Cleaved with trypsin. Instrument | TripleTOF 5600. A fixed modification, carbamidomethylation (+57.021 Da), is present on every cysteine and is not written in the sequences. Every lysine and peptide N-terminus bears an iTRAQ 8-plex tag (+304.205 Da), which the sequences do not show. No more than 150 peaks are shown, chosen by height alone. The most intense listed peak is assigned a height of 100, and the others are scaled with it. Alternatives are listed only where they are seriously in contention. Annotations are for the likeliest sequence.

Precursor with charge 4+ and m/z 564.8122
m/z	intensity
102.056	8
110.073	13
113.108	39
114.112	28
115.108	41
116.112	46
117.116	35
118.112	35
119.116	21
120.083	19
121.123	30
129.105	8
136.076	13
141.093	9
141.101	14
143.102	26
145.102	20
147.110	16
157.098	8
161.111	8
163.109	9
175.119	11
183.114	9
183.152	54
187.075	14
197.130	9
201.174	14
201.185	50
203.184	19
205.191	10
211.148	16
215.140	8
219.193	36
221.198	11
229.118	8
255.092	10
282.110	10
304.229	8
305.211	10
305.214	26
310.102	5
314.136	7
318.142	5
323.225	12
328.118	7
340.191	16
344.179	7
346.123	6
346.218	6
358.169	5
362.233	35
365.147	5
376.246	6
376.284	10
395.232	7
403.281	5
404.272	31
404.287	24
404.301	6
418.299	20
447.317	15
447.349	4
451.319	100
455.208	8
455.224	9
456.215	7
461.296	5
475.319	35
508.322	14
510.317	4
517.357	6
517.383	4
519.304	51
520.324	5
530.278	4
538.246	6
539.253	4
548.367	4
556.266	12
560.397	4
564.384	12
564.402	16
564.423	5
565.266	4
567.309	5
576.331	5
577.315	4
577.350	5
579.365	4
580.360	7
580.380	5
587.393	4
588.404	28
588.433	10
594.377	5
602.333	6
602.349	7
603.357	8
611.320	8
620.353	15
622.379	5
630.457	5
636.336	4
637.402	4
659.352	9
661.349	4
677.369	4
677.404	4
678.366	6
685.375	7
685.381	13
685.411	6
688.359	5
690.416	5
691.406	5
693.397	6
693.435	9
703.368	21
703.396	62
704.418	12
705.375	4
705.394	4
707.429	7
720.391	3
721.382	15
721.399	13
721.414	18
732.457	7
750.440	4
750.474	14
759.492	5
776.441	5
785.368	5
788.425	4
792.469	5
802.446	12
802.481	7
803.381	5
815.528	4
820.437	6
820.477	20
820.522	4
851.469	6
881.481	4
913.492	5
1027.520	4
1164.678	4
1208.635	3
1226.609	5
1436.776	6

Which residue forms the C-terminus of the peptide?
The residue is lysine (K).

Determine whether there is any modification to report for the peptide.
None.

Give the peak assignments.
102.056 → Imm-E
113.108 → reporter ion
114.112 → reporter ion
115.108 → reporter ion
116.112 → reporter ion
117.116 → reporter ion
118.112 → reporter ion
119.116 → reporter ion
121.123 → reporter ion
305.214 → intact tag
346.123 → internal-EDT
376.284 → a1
404.287 → b1
451.319 → y1
519.304 → b2
602.349 → b3-H2O
620.353 → b3
661.349 → y9-H2O++
693.435 → y3
703.396 → b4-H2O
721.399 → b4
732.457 → y4-H2O
750.474 → y4
802.446 → b5-H2O
820.477 → b5
1208.635 → y8-H2O
1226.609 → y8
1436.776 → y10

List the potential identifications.
VDTTVPIEDTMGELK
Conf.: firm
Other possibilities: none in contention

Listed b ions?
b1, b2, b3, b4 and b5.

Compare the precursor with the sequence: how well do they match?
From the calculated m/z, 564.8118, an error of +0.7 ppm follows.

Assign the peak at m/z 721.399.
m/z: 721.399 | Ion: b4 | Description: the first 4 residues (VDTT), charge 1+